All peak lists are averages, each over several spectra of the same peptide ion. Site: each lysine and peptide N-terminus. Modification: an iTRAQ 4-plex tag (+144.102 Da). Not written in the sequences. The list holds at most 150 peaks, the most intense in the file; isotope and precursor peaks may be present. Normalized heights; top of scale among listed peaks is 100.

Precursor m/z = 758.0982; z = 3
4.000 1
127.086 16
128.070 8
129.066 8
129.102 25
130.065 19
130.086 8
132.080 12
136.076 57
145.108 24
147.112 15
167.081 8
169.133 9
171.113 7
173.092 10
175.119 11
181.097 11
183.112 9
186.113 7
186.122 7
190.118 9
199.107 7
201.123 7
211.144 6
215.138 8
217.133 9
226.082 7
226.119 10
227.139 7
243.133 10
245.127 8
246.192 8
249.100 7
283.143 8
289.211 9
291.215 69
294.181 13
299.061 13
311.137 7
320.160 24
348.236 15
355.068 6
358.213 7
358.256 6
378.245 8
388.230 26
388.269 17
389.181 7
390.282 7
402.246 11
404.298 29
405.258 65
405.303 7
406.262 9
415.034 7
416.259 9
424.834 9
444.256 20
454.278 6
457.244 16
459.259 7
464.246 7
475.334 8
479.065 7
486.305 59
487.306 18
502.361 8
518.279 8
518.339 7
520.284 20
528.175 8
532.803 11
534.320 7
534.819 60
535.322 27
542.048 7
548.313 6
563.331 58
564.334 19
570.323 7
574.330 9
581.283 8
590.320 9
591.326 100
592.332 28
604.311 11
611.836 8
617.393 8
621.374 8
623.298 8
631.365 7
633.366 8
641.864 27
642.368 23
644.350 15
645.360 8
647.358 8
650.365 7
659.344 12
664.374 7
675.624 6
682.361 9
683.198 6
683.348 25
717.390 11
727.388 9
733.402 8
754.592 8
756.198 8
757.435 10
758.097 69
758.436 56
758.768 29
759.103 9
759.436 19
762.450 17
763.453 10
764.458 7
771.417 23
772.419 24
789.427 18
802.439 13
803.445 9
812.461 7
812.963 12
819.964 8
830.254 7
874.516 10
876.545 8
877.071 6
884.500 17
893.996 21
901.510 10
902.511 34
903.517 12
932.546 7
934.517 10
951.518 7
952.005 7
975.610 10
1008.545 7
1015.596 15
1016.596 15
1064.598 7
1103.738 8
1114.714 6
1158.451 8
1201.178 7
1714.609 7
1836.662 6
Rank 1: IIDYIIDVDKIYDNK
P(correct): 99%
Formula: C97[13C]9H170N21[15N]3O30 | Theoretical neutral mass: 2271.2728 Da | Bond coverage: 9 of 14
Ion assignments: 291.22 [y1], 405.26 [y2], 520.28 [y3], 683.35 [y4], 534.82 [y6²⁺], 641.86 [y8²⁺], 812.46 [y11²⁺], 894.00 [y12²⁺], 486.31 [b3], 762.45 [b5], 934.52 [b13²⁺], 388.23 [y2-NH3], 758.10 [prec³⁺], 487.31 [internal-VDK], 664.37 [internal-DKIY], 136.08 [imm. Y], 145.11 [intact tag], 406.26 [y2 M+1], 535.32 [y6²⁺ M+1], 642.37 [y8²⁺ M+1], 758.44 [prec³⁺ M+1], 758.77 [prec³⁺ M+2], 759.10 [prec³⁺ M+3], 763.45 [b5 M+1], 764.46 [b5 M+2], 812.96 [y11²⁺ M+1]

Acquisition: Source organism: Plasmodium falciparum. Fragmentation type: HCD.